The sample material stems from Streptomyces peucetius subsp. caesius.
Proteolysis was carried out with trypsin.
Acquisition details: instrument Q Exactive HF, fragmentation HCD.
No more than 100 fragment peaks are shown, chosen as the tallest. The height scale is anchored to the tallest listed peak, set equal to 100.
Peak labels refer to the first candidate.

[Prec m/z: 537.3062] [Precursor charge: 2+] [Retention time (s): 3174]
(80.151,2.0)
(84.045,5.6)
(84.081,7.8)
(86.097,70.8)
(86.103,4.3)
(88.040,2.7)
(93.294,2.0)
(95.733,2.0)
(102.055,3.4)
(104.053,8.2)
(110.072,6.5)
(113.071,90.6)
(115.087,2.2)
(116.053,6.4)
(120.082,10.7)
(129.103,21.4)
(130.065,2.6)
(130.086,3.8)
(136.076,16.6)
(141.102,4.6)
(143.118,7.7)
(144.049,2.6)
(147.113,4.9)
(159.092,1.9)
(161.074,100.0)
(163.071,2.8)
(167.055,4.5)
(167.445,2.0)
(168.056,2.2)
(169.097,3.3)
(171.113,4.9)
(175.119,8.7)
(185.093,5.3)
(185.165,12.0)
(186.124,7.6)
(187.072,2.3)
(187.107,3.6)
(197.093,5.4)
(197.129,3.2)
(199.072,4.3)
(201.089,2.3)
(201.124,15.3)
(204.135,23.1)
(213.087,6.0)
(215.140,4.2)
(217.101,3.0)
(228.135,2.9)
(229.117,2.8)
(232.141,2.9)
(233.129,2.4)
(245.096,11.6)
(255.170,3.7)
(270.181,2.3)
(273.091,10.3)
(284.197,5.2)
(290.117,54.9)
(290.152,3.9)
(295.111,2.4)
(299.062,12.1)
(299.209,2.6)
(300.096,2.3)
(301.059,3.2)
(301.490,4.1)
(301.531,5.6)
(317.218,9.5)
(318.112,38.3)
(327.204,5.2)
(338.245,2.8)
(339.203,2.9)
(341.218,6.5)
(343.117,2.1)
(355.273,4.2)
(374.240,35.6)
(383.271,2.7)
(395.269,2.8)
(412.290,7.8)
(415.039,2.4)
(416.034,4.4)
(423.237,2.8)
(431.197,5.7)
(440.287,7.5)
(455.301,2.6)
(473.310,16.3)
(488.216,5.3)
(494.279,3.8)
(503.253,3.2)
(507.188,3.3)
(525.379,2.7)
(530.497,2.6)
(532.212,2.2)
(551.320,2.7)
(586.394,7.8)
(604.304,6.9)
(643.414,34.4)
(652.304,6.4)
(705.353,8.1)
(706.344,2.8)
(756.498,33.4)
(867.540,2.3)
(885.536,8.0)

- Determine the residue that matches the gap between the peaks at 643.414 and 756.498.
  The spacing comes out at 113.084. That corresponds to leucine or isoleucine (L/I), residue mass 113.084.

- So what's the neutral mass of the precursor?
  1072.598 Da; that is (m/z − 1.00728) times 2.

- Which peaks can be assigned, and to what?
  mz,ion
84.05,immonium E-H2O
84.08,immonium K-NH3
86.10,immonium L/I
102.06,immonium E
104.05,immonium M
129.10,y1-H2O
130.09,y1-NH3
143.12,int(LG-CO)
147.11,y1
161.07,a1
171.11,int(LG)
186.12,y2-H2O
187.11,y2-NH3
204.14,y2
228.14,int(GLG)
270.18,int(GLV)
284.20,int(LGL)
290.12,a2
299.21,y3-H2O
317.22,y3
318.11,b2
327.20,int(GLVG)
374.24,y4
431.20,b3
473.31,y5
488.22,b4
586.39,y6
643.41,y7
756.50,y8
867.54,y9-H2O
885.54,y9

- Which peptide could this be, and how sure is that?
  [Carbamidomethyl]-MELGLVGLGK
P(correct): 0.85
Other candidates: none